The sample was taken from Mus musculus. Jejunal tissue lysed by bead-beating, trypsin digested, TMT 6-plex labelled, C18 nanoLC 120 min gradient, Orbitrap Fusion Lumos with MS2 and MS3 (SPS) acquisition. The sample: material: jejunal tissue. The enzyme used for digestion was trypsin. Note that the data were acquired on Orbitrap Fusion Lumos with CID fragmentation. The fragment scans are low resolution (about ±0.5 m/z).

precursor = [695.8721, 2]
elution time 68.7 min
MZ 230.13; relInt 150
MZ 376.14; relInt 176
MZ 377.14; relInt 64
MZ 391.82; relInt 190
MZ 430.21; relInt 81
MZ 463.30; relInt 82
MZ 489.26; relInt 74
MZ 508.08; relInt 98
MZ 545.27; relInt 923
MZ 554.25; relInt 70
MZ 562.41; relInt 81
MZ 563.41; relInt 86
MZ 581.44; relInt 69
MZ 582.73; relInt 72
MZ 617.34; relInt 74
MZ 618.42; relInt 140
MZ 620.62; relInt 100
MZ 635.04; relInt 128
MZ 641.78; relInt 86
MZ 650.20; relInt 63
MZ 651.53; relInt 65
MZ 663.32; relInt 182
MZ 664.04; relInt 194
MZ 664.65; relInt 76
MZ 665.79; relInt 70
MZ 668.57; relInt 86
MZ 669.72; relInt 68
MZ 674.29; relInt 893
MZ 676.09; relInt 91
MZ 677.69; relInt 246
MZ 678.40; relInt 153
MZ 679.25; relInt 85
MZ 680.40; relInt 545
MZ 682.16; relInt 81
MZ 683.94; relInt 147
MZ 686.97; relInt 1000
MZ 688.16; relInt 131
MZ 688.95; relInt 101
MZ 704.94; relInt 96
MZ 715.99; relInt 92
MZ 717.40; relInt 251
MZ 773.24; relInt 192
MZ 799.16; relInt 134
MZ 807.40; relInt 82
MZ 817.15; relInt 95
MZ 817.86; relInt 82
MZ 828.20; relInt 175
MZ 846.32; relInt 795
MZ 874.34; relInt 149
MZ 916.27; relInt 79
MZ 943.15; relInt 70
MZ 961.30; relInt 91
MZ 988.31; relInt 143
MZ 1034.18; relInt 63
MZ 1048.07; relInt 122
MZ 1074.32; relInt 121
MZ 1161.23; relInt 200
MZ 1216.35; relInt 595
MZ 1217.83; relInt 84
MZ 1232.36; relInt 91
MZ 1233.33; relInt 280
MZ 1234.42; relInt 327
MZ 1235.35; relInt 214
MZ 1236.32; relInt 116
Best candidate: (tmt)-SLDEVTNLDR 99%
Mods: a TMT 6/10/11-plex tag on the N-terminus
Formula: C55[13C]4H100N15[15N]O22
Monoisotopic mass: 1389.7303 Da
Precursor error: -0.4 ppm
Backbone bonds with an ion: 8 of 9
From protein: Endoplasmic reticulum resident protein 44 (Erp44, Q9D1Q6)
Position in protein: 149-158
Peptide ends: one end was not made by the enzyme
Interpreted peaks: y5+ at 618.42, y6+ at 717.40, y7+ at 846.32, y8+ at 961.30, y9+ at 1074.32, b2+ at 430.21, b3+ at 545.27, b4+ at 674.29, b5+ at 773.24, b6+ at 874.34, b7+ at 988.31, b9+ at 1216.35, y8-H2O+ at 943.15, p-H2O++ at 686.97